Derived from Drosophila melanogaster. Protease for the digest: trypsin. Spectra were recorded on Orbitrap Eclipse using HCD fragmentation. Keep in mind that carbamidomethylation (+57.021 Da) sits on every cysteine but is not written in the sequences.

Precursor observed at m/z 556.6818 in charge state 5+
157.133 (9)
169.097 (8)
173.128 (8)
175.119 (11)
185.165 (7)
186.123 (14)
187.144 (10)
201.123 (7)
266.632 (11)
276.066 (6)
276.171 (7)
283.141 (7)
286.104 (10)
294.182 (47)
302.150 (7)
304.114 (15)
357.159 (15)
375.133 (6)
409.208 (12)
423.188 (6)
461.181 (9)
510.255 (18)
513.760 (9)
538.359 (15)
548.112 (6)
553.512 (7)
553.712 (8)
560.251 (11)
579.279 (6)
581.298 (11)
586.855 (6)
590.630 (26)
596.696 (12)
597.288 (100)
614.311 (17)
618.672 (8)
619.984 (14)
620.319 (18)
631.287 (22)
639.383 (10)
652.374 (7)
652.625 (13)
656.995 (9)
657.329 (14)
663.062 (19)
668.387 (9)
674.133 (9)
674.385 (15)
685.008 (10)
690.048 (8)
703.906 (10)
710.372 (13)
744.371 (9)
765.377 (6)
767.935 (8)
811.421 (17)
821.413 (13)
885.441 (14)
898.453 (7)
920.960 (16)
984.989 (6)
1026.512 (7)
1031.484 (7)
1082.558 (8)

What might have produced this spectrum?
GKDCVAIATDHRFGIQAQTISTDFK
Estimated probability: 0.99

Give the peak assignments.
b2-NH3 = 169.097, int. IS-CO = 173.128, b2 = 186.123, int. IS = 201.123, int. DC = 276.066, y2-H2O = 276.171, b3-H2O = 283.141, int. STD-H2O = 286.104, y2 = 294.182, int. STD = 304.114, int. DCV = 375.133, y3 = 409.208, b4 = 461.181, y4 = 510.255, b5 = 560.251, y5-H2O = 579.279, b16^3 = 590.630, y5 = 597.288, b17^3 = 614.311, b6 = 631.287, b18^3 = 656.995, b18^3 M+1 = 657.329, y6 = 710.372, b7 = 744.371, y7 = 811.421, b15^2 = 821.413, b16^2 = 885.441, b9-H2O = 898.453, b17^2 = 920.960, b18^2 = 984.989, b19-H2O^2 = 1026.512, b10 = 1031.484

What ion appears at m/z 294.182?
The ion y2 accounts for m/z 294.182: the last 2 residues (FK), charge 1+.

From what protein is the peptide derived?
Proteasome subunit beta type-3 (Prosbeta3, Q9XYN7), residues 16 to 40.

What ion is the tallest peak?
Ion y5 is the peak at m/z 597.288: the last 5 residues (STDFK), charge 1+.

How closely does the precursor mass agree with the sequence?
Calculated m/z: 556.6825; error: -1.2 ppm.